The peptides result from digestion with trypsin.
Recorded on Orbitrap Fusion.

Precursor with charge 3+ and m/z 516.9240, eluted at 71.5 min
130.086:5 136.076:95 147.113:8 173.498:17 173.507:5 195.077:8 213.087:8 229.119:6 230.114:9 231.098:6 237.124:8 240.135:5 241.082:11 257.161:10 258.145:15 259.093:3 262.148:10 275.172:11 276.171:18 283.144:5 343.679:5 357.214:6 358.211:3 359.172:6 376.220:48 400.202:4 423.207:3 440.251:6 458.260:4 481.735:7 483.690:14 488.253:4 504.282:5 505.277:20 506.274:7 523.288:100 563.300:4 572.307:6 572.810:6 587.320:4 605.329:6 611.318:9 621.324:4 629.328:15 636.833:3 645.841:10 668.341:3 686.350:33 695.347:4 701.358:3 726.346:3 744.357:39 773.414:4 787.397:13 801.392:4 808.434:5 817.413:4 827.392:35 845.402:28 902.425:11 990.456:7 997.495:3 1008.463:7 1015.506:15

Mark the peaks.
147.113 [y1] | 275.172 [y2] | 376.220 [y3] | 523.288 [y4] | 262.148 [y4++] | 686.350 [y5] | 343.679 [y5++] | 787.397 [y6] | 902.425 [y7] | 1015.506 [y8] | 572.307 [y9++] | 645.841 [y10++] | 259.093 [b2] | 130.086 [y1-NH3] | 257.161 [y2-H2O] | 258.145 [y2-NH3] | 358.211 [y3-H2O] | 505.277 [y4-H2O] | 668.341 [y5-H2O] | 997.495 [y8-H2O] | 563.300 [y9-H2O++] | 636.833 [y10-H2O++] | 701.358 [y11-H2O++] | 241.082 [b2-H2O] | 629.328 [b5-H2O] | 744.357 [b6-H2O] | 845.402 [b7-H2O] | 423.207 [b7-H2O++] | 1008.463 [b8-H2O] | 231.098 [a2] | 229.119 [internal LD] | 230.114 [internal TQ] | 276.171 [internal FK] | 357.214 [internal KLD] | 458.260 [internal KLDT] | 504.282 [internal FKLD] | 136.076 [Imm-Y] | 572.810 [y9++ M+1]

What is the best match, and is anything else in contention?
{"EEFKLDTYFTQK": "very high, 99%"}

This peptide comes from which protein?
Collagen alpha-5(VI) chain (COL6A5, A0A8D1H7U8), residues 673 to 684 (shared; other genes: 12).